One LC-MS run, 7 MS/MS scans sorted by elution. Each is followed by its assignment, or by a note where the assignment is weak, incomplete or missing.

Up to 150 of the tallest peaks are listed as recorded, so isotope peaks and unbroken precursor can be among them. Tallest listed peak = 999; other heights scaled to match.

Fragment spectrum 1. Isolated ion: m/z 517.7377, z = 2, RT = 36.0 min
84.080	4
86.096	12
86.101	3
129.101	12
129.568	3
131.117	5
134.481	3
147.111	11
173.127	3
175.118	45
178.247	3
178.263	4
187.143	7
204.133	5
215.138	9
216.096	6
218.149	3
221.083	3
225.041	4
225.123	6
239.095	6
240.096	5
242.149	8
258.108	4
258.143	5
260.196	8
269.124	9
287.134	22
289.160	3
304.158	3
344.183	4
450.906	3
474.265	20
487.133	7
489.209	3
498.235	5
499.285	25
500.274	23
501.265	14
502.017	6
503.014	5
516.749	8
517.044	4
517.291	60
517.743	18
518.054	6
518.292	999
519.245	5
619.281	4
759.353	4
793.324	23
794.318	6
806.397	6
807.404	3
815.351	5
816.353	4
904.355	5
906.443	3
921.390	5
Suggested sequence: LQC[+71.0371]SNENR
Confidence: 90%
Could also be: none found
Fragment annotation: 86.096 immonium L/I; 175.118 y1; 225.123 b2-NH3; 242.149 b2; 289.160 y2; 619.281 y5; 793.324 y6; 904.355 y7-NH3; 921.390 y7

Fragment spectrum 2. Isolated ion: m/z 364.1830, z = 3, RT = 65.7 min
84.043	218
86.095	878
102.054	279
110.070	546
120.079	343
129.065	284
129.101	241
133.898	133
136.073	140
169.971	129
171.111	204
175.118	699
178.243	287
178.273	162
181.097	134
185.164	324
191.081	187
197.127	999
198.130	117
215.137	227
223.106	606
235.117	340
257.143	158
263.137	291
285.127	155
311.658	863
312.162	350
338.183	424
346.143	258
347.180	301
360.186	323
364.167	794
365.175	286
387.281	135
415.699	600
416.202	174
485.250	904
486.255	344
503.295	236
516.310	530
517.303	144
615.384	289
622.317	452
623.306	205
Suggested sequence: EIEPHFYR
Confidence: 98%
Could also be: none found
Calculated mass: 1089.5243 Da
Matched intensity: 52%
Fragment annotation: 84.043 immonium E-H2O; 86.095 immonium L/I; 102.054 a1; 110.070 immonium H; 120.079 immonium F; 136.073 immonium Y; 175.118 y1; 215.137 a2; 235.117 int PH; 311.658 y4 2+; 312.162 y4 2+ 13C; 338.183 y2; 360.186 y5 2+; 415.699 y6-H2O 2+; 416.202 y6-H2O 2+ 13C; 485.250 y3; 486.255 y3 13C; 622.317 y4

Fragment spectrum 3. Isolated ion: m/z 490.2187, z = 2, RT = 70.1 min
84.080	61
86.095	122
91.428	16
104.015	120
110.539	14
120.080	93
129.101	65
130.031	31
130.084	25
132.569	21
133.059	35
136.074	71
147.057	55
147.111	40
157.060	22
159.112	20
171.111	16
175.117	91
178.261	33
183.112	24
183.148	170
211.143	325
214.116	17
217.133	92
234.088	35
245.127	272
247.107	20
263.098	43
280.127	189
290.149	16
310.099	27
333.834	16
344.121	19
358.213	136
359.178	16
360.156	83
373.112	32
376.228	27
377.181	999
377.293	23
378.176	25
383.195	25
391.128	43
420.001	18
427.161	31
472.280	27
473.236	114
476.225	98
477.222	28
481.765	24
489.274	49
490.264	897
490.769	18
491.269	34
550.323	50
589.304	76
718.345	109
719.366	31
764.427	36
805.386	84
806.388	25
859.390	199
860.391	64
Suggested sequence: C[+71.0371]SEIWDR
Confidence: 90%
Could also be: none found
Fragment annotation: 86.095 immonium L/I; 147.057 a1; 175.117 y1; 234.088 a2; 290.149 y2; 373.112 b3-H2O; 391.128 b3; 476.225 y3; 589.304 y4; 718.345 y5; 805.386 y6; 806.388 y6 13C

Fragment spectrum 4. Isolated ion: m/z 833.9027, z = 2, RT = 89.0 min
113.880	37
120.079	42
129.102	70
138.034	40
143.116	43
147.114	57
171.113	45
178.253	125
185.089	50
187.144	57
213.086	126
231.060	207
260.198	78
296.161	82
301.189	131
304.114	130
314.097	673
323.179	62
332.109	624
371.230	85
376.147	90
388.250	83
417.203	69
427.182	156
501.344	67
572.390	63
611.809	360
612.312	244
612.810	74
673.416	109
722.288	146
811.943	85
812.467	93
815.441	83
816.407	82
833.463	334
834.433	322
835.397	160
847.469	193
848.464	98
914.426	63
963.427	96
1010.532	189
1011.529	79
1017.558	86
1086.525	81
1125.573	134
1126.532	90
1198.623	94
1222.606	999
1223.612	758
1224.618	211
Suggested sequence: DDTLPDYC[+71.0371]TAIQLK
Confidence: 90%
Could also be: none found
Fragment annotation: 129.102 y1-H2O; 147.114 y1; 213.086 int PD; 231.060 b2; 260.198 y2; 304.114 a3; 314.097 b3-H2O; 332.109 b3; 371.230 y3-NH3; 376.147 int PDY; 388.250 y3; 427.182 b4-H2O; 501.344 y4; 611.809 y10 2+; 612.312 y10 2+ 13C; 612.810 y10 2+ 13C2; 673.416 y6; 847.469 y7; 1010.532 y8; 1011.529 y8 13C; 1125.573 y9; 1222.606 y10; 1223.612 y10 13C; 1224.618 y10 13C2

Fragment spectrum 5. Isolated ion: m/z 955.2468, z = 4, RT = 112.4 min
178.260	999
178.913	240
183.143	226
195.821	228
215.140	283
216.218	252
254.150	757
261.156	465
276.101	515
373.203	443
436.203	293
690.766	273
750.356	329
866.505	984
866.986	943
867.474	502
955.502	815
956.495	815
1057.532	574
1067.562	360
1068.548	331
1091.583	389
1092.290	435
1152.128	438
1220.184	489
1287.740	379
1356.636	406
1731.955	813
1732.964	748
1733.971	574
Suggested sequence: ASLTC[+71.0371]TSTTEAEIHAVSEAIPLLNNLSHLVQELNK
Confidence: 60%
Could also be: anything else (prob. 40%)
Fragment annotation: 254.150 b3-H2O; 261.156 y2; 373.203 b4; 866.505 y15 2+; 1220.184 y22 2+; 1731.955 y15; 1732.964 y15 13C; 1733.971 y15 13C2

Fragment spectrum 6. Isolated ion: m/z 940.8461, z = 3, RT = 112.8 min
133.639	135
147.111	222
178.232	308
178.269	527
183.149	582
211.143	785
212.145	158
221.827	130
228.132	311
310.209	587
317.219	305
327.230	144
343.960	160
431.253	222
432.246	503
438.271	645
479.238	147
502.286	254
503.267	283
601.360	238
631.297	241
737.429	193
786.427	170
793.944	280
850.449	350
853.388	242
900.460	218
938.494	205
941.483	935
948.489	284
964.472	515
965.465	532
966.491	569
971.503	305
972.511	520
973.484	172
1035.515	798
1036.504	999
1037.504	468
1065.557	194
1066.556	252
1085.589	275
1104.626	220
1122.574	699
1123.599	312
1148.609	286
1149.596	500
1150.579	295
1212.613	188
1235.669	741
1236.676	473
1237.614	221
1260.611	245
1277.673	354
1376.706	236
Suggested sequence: YGIDTVFGIVGIPIVQLADTM(+15.99)VANGIK
Confidence: 90%
Could also be: none found
Calculated mass: 2819.5143 Da
Matched intensity: 37%
Fragment annotation: 147.111 y1; 310.209 int PIV; 317.219 y3; 431.253 y4; 438.271 int PIVQ; 601.360 y6; 631.297 b6-H2O; 938.494 a9; 948.489 b9-H2O; 964.472 y9; 966.491 b9; 1035.515 y10; 1065.557 b10; 1066.556 b10 13C; 1122.574 b11; 1148.609 y11; 1235.669 b12; 1236.676 b12 13C

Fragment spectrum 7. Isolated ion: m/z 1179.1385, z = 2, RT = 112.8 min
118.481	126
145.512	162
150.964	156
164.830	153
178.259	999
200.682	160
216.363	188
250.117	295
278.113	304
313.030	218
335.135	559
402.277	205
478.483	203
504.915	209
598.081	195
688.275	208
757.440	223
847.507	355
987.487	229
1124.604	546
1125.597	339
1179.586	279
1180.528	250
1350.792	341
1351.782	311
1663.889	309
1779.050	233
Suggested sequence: NYGVFLNQALINYGLQFLAAK
Confidence: 90%
Could also be: none found
Calculated mass: 2356.2580 Da
Matched intensity: 42%
Fragment annotation: 250.117 a2; 278.113 b2; 335.135 b3; 402.277 y4; 847.507 y8; 1124.604 y10; 1125.597 y10 13C; 1350.792 y12; 1663.889 y15

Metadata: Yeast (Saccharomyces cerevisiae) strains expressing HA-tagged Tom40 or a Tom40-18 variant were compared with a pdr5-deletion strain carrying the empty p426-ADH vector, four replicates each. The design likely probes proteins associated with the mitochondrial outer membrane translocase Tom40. The sample: organism: Saccharomyces cerevisiae. Digestion: trypsin. Note that fragmentation was by HCD.